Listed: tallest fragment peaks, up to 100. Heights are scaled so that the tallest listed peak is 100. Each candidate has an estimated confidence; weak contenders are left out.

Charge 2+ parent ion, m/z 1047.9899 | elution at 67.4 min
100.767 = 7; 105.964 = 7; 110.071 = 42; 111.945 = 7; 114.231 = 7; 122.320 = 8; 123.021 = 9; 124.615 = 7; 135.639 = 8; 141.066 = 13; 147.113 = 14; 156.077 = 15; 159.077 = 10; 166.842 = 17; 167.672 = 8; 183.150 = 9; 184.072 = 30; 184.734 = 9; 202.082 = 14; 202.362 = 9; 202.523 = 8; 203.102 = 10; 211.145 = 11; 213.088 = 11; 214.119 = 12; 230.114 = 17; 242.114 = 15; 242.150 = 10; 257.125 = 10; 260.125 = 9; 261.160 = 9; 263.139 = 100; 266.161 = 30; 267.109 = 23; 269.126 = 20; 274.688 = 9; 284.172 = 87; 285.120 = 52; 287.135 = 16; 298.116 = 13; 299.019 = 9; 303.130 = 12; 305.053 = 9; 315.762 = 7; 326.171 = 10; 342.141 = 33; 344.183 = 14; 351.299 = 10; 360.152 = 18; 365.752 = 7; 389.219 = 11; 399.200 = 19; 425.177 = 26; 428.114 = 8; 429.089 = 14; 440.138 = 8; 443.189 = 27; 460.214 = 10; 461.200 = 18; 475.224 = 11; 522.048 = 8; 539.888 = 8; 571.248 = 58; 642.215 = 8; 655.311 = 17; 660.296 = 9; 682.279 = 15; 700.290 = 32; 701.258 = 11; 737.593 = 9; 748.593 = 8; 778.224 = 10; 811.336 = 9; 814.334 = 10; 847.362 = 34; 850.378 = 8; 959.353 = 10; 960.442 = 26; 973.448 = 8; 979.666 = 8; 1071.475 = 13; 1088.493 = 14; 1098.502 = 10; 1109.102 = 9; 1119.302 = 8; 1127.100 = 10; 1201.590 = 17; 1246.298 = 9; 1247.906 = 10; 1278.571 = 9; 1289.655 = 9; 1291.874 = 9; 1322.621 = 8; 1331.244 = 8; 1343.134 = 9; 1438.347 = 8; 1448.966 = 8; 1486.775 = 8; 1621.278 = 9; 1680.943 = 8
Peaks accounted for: 110.071 [Imm-H]; 147.113 [y1]; 184.072 [b2-H2O]; 202.082 [b2]; 242.114 [int(TTG-H2O)]; 260.125 [int(TTG)]; 266.161 [y2-H2O]; 269.126 [int(GTQ-H2O)]; 284.172 [y2]; 285.120 [b3-H2O]; 287.135 [int(GTQ)]; 303.130 [b3]; 342.141 [b4-H2O]; 360.152 [b4]; 389.219 [int(FLQ)]; 399.200 [y3]; 443.189 [b5-H2O]; 461.200 [b5]; 571.248 [y5]; 660.296 [b7]; 682.279 [y6-H2O]; 700.290 [y6]; 847.362 [y7]; 960.442 [y8]; 1071.475 [y9-NH3]; 1088.493 [y9]; 1201.590 [y10]
Leading candidate: (+43.01)-GTTGTQASFLQLFEGDDHK (prob. 99%)
Mods: carbamylation on the N-terminus; Theoretical neutral mass: 2093.9654 Da; Share of listed intensity explained: 45%; Organism: Homo sapiens

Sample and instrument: Sampled organism(s): Homo sapiens. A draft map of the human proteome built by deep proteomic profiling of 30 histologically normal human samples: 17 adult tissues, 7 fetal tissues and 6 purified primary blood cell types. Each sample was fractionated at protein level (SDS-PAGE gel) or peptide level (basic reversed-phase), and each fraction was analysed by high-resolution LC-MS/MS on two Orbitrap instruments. The sample: clinical group: histologically normal; time: adult; material: CD4+ T cells; extract: basic reversed-phase peptide fractionation; method: basic reversed-phase fractionation, LTQ Orbitrap Velos; fraction: 21. Enzyme used for proteolysis: trypsin. Fragmentation was carried out by HCD.